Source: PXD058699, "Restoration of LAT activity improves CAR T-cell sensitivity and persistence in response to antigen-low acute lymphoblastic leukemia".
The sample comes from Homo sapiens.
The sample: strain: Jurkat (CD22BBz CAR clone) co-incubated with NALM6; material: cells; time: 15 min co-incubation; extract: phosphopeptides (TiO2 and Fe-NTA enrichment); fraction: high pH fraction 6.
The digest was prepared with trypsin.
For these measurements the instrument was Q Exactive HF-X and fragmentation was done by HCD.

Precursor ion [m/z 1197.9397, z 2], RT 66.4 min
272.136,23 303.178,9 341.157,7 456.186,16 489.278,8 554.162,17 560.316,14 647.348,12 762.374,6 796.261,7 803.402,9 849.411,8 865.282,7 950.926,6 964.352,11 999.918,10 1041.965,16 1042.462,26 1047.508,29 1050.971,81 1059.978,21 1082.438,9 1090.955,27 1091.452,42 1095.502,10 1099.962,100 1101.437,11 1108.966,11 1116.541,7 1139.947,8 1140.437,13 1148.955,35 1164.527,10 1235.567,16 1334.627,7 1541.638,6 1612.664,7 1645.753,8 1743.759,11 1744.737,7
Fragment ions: {"y6+": 560.316, "y8+ +NE": 803.402, "y10+ +YE": 1095.502, "b2+ +RD": 272.136, "b4+ +S(+79.97)D": 554.162, "b7+ +GAN": 796.261, "y11-H3PO4+": 1164.527, "y12-H3PO4+": 1235.567, "y13-H3PO4+": 1334.627, "b3-H3PO4+": 341.157, "b4-H3PO4+": 456.186, "b8-H3PO4+": 865.282, "b9-H3PO4+": 964.352, "precursor-H3PO4++": 1148.955}
Best hit: RDS(+79.97)DGANS(+79.97)VAS(+79.97)YENEGASGIR
Confidence: 0.98
Elemental formula: C85H138N29O46P3
Monoisotopic mass: 2393.8564 Da
Mass error: +3.5 ppm
Explained intensity: 27%
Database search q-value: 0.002
From protein: Linker for activation of T-cells family member 1 (LAT, O43561)
Location: 99-119
Species: Homo sapiens
Neutral mass: 2393.865 Da